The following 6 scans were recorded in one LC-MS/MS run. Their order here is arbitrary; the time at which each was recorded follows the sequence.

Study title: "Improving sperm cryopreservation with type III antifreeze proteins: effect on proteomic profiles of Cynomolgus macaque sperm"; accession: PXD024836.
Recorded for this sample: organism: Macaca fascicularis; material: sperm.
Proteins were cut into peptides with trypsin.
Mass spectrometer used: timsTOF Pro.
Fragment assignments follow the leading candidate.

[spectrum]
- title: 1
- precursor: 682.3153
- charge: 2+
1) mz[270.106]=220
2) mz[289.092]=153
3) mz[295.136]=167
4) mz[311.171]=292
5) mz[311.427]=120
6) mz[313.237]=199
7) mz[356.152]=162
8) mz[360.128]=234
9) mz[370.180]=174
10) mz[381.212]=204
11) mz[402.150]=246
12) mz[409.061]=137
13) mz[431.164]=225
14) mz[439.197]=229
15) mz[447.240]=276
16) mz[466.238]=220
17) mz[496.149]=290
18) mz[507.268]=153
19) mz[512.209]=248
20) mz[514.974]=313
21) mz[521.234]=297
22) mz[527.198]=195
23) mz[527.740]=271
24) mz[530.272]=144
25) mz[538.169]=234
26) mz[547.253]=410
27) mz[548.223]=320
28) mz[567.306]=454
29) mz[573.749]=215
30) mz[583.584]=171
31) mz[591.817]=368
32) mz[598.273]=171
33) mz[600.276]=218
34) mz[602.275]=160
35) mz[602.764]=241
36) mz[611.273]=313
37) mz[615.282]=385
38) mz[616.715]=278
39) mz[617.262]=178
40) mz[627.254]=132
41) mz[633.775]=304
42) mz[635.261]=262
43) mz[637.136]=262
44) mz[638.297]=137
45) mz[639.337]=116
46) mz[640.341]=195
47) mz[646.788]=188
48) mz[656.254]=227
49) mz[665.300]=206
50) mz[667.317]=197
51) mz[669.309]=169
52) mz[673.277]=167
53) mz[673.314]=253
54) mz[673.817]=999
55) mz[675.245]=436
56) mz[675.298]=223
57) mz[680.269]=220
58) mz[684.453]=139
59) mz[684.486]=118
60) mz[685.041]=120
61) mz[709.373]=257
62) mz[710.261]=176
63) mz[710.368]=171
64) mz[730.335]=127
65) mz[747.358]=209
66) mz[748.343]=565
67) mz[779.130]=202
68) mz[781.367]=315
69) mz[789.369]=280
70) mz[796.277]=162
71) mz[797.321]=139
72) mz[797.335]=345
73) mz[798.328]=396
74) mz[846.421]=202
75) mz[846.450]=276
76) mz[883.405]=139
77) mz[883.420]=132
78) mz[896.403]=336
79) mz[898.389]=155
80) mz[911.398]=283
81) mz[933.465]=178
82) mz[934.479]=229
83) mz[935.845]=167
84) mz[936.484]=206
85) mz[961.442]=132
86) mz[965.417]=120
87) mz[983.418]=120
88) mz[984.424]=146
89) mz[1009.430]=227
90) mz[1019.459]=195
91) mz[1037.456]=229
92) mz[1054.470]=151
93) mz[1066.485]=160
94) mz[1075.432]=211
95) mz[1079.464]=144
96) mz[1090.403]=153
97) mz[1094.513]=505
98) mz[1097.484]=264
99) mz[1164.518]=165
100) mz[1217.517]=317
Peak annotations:
311.171  y6-NH3++
381.212  y3
431.164  b4
527.740  b11++
547.253  y10++
567.306  y5
600.276  b12-H2O++
602.275  y11-H2O++
602.764  y11-NH3++
611.273  y11++
638.297  y12-NH3++
673.314  precursor-H2O++
673.817  precursor-NH3++
709.373  y7
797.335  b8
846.450  y8
896.403  b9
933.465  y9
965.417  b10-H2O
983.418  b10
984.424  b10 isotope
1037.456  b11-NH3
1054.470  b11
1217.517  b12
Peptide call: AAQC(cam)SHAAVSAYK
Conf.: 0.98
Next best: nothing close
Recorded at 5.9 min

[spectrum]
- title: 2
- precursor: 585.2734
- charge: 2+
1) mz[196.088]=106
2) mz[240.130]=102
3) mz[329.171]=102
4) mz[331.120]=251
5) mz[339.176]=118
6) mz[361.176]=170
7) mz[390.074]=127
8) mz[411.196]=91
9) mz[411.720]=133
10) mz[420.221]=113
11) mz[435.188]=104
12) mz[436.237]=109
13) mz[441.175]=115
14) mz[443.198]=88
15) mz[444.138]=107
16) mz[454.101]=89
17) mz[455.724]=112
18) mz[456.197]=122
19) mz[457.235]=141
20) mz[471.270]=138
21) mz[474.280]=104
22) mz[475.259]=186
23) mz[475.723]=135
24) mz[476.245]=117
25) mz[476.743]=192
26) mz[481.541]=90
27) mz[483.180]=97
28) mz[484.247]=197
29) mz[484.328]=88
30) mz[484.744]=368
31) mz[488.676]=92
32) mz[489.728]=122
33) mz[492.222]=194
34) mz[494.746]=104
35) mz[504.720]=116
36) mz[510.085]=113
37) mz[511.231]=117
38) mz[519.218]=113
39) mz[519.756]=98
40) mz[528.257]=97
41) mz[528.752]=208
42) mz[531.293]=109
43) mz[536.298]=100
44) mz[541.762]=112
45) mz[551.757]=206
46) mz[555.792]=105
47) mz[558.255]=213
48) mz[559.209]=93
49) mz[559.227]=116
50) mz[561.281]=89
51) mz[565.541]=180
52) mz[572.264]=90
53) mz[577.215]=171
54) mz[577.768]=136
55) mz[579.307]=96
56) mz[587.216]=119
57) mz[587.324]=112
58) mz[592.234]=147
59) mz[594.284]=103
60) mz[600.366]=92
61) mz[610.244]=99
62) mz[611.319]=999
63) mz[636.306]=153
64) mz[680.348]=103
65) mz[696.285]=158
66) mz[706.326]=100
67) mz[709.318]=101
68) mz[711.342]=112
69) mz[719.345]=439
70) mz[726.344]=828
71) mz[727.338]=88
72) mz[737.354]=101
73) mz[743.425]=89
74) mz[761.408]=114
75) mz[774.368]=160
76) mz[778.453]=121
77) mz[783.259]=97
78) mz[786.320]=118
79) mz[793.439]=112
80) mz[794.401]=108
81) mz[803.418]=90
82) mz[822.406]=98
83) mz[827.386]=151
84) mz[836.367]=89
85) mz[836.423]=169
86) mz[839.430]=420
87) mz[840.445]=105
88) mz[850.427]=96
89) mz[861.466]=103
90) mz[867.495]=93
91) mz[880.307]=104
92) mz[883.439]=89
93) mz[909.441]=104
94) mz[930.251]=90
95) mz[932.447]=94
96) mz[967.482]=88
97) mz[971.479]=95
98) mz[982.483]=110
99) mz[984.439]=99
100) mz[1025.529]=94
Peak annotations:
331.120  b3
361.176  y3
420.221  y7++
457.235  y4-NH3
484.247  y8++
541.762  y9++
559.227  b5
594.284  y5-NH3
611.319  y5
696.285  b6
709.318  y6-NH3
726.344  y6
822.406  y7-NH3
839.430  y7
967.482  y8
Peptide call: SDQIDHLADR
Conf.: 0.99
Next best: nothing close
Recorded at 22.6 min

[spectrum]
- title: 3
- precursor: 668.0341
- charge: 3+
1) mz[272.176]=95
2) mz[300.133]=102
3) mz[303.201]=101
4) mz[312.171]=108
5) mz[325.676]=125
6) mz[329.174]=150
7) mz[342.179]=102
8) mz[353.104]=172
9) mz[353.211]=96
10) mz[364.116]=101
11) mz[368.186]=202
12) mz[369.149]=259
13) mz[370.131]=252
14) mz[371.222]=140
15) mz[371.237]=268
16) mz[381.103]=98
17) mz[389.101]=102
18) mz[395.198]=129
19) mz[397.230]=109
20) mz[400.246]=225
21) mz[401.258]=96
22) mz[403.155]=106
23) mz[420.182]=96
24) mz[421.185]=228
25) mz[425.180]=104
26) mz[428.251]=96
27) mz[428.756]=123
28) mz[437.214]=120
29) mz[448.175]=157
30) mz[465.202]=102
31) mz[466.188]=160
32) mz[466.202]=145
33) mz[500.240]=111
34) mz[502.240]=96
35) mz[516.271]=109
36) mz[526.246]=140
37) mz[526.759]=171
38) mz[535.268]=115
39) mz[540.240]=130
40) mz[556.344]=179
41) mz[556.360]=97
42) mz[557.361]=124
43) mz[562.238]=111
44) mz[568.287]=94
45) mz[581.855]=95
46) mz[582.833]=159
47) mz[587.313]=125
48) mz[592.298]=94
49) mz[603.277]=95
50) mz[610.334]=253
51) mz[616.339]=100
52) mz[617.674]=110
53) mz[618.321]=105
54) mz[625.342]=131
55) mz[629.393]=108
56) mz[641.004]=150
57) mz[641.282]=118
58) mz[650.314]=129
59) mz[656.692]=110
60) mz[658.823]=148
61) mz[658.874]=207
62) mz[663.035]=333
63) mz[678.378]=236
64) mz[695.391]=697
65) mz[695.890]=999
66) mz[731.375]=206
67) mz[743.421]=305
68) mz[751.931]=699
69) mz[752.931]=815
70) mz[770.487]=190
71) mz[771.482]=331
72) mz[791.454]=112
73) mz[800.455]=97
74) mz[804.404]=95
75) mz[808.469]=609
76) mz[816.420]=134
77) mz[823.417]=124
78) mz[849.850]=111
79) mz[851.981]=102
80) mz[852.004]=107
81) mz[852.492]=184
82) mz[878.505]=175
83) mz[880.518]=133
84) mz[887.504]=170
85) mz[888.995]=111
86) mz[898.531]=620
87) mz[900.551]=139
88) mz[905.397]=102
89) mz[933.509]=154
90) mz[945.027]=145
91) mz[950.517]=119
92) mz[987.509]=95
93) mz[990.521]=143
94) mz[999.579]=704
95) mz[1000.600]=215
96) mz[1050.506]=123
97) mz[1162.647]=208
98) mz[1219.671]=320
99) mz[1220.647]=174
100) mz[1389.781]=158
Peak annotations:
300.133  b3
303.201  y3
369.149  b4-H2O
370.131  b4-NH3
371.237  internal TLR
400.246  y4
500.240  b5
556.360  y5
610.334  y11++
695.391  y13++
695.890  y13++ isotope
743.421  y14-NH3++
751.931  y14++
770.487  y7
808.469  y15++
823.417  b9-NH3
852.004  y16++
878.505  y17-H2O++
880.518  y8-H2O
887.504  y17++
898.531  y8
999.579  y9
1162.647  y10
1219.671  y11
1389.781  y13
Peptide call: NNASLIGLGYTQTLRPGVK
Conf.: 0.99
Next best: nothing close
Recorded at 43.9 min

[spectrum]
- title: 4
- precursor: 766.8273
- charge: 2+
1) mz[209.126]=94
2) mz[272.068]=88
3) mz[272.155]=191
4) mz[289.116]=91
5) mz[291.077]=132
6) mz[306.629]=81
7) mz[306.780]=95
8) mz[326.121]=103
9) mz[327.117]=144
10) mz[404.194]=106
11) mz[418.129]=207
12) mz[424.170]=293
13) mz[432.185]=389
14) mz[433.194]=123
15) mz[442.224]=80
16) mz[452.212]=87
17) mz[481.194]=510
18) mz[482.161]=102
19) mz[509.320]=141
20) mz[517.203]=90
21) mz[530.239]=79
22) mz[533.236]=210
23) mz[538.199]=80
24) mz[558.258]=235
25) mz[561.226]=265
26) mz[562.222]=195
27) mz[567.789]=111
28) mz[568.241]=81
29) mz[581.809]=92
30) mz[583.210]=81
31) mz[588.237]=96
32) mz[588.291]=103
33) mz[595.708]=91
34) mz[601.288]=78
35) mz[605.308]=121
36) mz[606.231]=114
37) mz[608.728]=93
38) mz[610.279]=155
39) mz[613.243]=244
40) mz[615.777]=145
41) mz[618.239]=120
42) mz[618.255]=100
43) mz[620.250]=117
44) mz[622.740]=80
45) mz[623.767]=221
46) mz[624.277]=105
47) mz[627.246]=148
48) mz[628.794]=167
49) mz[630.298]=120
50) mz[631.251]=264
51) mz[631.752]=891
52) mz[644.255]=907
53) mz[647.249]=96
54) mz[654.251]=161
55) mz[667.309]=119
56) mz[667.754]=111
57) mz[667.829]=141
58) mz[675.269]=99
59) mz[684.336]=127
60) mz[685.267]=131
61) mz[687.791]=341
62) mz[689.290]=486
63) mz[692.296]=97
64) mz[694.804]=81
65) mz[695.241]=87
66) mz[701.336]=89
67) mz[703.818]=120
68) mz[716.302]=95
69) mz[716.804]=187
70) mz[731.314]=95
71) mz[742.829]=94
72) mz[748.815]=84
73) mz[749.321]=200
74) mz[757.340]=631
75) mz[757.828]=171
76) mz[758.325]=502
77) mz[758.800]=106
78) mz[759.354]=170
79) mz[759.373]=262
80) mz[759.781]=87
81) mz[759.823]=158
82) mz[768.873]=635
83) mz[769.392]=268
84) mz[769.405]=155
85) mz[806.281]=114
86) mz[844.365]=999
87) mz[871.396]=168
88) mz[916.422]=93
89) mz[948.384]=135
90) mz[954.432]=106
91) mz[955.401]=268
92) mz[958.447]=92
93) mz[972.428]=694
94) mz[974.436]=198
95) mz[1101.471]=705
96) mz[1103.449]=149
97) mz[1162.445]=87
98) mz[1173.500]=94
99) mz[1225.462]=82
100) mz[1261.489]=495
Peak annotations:
272.155  b3
404.194  a4
424.170  y3
432.185  b4
481.194  y4
533.236  a5
561.226  b5
622.740  y10-NH3++
623.767  b11++
631.251  y10++
644.255  y5
687.791  y11++
689.290  b6
716.302  y12++
757.340  y6
757.828  precursor-H2O++
758.325  precursor-NH3++
844.365  y7
871.396  b8-H2O
954.432  y8-H2O
955.401  y8-NH3
972.428  y8
1101.471  y9
1261.489  y10
Peptide call: TGIC(cam)EQSLYGHMH
Conf.: 0.99
Next best: nothing close
Recorded at 19.9 min

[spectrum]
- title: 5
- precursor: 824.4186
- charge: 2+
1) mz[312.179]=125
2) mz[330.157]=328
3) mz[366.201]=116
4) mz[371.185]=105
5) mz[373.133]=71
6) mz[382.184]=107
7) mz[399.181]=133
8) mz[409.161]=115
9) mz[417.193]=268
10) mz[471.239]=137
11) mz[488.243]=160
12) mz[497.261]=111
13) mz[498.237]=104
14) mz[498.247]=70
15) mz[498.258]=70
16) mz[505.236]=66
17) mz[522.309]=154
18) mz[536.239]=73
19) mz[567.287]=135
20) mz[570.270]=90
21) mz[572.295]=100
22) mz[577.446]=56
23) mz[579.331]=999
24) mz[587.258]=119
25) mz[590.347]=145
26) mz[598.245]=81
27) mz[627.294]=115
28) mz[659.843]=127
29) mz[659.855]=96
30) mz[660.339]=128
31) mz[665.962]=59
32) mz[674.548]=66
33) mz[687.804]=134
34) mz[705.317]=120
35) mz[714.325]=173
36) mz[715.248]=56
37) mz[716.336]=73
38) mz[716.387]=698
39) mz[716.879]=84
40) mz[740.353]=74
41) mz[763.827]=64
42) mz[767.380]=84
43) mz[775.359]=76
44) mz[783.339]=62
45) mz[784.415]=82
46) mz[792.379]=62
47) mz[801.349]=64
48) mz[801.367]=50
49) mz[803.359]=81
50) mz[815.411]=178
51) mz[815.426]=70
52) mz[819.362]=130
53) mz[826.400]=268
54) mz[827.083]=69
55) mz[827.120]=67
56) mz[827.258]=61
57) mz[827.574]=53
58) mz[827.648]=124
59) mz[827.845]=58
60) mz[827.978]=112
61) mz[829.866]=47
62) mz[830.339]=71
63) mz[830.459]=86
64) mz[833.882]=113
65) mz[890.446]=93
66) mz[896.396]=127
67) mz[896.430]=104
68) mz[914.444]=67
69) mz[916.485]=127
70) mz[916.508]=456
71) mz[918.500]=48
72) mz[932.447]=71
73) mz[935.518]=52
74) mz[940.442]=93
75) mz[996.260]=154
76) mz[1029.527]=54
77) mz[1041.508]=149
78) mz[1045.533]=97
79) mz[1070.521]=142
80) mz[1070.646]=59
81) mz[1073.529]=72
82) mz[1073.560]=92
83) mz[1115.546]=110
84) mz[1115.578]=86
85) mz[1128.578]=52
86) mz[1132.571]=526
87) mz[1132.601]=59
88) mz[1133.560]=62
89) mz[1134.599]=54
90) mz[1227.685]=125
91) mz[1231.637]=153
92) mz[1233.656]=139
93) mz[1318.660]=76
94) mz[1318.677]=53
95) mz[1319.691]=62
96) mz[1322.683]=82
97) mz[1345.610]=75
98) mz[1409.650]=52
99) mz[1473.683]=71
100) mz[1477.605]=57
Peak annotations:
312.179  y2
330.157  b3
399.181  b4-H2O
417.193  b4
498.258  b5-H2O
522.309  y4
579.331  y5
659.843  y12++
660.339  y12++ isotope
714.325  b7-H2O
716.387  y6
801.349  b8-H2O
815.411  precursor-H2O++
819.362  b8
914.444  b9-H2O
916.508  y8
932.447  b9
1045.533  y9
1115.546  y10-NH3
1132.571  y10
1231.637  y11
1318.660  b13-H2O
1318.677  y12
1319.691  y12 isotope
Peptide call: SELSVSESIHGPLHR
Conf.: 0.99
Next best: nothing close
Recorded at 27.3 min

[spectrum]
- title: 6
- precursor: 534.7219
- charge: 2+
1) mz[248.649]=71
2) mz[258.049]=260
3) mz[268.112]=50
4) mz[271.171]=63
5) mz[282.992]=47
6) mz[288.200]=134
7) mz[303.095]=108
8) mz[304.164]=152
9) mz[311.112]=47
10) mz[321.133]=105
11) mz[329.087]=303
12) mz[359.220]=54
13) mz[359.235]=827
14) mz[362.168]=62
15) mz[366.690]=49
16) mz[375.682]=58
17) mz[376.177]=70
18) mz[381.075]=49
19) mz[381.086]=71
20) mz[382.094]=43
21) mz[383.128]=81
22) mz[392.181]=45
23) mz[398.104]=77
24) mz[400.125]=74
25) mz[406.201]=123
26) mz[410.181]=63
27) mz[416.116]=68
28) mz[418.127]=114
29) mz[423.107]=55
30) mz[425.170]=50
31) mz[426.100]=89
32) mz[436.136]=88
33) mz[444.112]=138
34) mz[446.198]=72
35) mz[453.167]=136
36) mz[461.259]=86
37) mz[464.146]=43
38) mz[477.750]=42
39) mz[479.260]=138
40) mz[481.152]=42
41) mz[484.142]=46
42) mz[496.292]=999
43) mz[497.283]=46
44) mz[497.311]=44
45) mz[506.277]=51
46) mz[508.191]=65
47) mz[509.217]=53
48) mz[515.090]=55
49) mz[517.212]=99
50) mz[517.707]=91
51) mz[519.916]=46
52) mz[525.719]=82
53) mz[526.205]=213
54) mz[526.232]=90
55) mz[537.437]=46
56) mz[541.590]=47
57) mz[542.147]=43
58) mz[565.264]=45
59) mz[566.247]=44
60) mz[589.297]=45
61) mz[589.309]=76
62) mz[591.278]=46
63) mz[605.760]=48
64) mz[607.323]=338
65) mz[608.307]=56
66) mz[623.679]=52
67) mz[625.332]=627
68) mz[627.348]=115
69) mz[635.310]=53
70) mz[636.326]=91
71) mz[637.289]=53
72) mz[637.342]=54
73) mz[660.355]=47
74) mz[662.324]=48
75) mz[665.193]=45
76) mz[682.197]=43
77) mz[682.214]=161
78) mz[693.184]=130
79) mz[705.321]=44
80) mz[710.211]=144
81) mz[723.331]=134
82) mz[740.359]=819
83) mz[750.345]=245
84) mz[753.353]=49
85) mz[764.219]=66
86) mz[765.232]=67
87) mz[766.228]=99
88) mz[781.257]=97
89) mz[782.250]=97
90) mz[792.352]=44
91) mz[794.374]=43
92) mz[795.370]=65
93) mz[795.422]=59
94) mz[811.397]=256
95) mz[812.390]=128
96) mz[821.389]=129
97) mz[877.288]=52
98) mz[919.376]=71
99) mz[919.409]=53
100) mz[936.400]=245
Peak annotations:
248.649  y4++
258.049  b2
271.171  y2-NH3
288.200  y2
304.164  y5-H2O++
329.087  b3
359.235  y3
362.168  y6-NH3++
406.201  y7++
416.116  a4
426.100  b4-H2O
444.112  b4
446.198  y8-NH3++
453.167  internal ADEH
479.260  y4-NH3
496.292  y4
525.719  precursor-H2O++
526.205  precursor-NH3++
607.323  y5-H2O
608.307  y5-NH3
625.332  y5
682.214  a6
693.184  b6-NH3
710.211  b6
723.331  y6-NH3
740.359  y6
764.219  b7-NH3
794.374  y7-NH3
811.397  y7
Peptide call: C(cam)N(-nh3)ADEHAIR
Conf.: 0.90
Next best: nothing close
Recorded at 7.4 min